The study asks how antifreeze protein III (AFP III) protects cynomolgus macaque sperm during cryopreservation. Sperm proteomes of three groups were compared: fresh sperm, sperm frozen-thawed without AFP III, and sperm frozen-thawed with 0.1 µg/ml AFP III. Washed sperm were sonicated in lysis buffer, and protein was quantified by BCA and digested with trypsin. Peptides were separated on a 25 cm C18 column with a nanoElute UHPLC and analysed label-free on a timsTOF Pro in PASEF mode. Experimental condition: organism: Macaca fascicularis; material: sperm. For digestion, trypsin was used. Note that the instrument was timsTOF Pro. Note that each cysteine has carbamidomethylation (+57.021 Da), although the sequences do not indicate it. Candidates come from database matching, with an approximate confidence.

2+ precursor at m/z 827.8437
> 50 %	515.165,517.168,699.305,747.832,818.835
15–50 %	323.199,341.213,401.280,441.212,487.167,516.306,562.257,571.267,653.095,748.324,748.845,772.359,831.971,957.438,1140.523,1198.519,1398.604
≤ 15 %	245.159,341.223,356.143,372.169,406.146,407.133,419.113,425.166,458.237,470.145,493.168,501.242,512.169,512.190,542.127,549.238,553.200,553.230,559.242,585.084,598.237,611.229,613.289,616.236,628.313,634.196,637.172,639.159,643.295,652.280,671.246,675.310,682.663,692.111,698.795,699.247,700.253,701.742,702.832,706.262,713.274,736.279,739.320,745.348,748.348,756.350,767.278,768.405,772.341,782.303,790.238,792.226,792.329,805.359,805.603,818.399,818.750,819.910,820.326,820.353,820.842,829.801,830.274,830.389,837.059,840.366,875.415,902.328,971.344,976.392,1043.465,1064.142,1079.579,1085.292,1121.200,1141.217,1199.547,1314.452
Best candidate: CPPCPSPSPSSCPPK (confidence 99%)
Modifications: only the fixed ones; Molecular formula: C68H107N19O23S3; Error: -13.3 ppm; Matched intensity: 29%; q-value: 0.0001
What each peak is:
341.223  y3
501.242  y4
515.165  b4
562.257  y11-NH3++
616.236  int(PSPSSC)
675.310  y6
699.247  b6
699.305  y13++
739.320  y14-NH3++
747.832  y14++
772.359  y7
818.835  prec-H2O++
1043.465  y10
1140.523  y11
1314.452  b12